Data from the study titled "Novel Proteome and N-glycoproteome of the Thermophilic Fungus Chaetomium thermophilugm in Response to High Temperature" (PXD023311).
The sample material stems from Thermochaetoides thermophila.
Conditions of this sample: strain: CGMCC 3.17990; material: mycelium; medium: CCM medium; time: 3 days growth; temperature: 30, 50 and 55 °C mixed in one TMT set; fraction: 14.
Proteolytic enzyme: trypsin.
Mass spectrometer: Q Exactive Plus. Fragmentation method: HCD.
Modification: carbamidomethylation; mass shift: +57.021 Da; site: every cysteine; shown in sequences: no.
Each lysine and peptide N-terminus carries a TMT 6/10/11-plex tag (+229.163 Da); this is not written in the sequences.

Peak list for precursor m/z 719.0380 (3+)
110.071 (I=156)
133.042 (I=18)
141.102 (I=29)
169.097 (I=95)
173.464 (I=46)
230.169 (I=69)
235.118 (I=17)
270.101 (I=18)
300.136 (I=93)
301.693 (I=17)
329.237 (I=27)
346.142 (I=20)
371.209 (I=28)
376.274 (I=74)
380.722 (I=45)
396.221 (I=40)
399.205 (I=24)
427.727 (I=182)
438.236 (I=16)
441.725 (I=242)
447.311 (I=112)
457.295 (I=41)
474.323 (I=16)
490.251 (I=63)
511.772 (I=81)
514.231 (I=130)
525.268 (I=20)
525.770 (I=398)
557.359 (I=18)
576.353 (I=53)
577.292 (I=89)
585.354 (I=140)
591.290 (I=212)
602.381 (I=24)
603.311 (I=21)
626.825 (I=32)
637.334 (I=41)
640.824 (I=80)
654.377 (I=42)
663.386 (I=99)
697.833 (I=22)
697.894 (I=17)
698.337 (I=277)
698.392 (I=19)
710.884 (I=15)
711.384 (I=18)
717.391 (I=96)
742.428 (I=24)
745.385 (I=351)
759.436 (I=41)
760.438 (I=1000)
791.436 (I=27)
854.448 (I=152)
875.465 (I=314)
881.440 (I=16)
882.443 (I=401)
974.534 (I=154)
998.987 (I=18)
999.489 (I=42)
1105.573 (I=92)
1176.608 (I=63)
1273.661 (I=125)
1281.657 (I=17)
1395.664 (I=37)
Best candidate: VGAQCHPAMVDPSEAK
P(correct): 99%
PTMs: only the fixed ones
Molecular formula: C86[13C]8H153N23[15N]2O28S2
Calculated mass: 2154.0967 Da
Explained intensity: 86%
Bonds covered: 14 of 15
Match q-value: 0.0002
Protein match: Dienelactone hydrolase domain-containing protein (CTHT_0013300, G0S1E4)
Position in protein: 252-267
Protein's organism: Chaetomium thermophilum
Labelled peaks:
ion	m/z
y5	760.438
b6	882.443
b8^2	525.770
b5	745.385
y6	875.465
b11^2	698.337
b6^2	441.725
b9^2	591.290
immonium H	110.071
y7	974.534
a6	854.448
b4	585.354
internal PAMVD	514.231
y10	1273.661
y2	447.311
y4	663.386
a5	717.391
internal PA	169.097
internal PAM	300.136
y8	1105.573
b10^2	640.824
y1	376.274
cleaved tag	230.169
b7^2	490.251
y9	1176.608
y3	576.353
y5^2	380.722
b3	457.295
y10^2	637.334
b11	1395.664
internal PA-CO	141.102
b1	329.237
y5-H2O	742.428
internal PAMV	399.205
internal MVD	346.142
immonium C(cam)	133.042
a4	557.359
internal HP	235.118
y6^2	438.236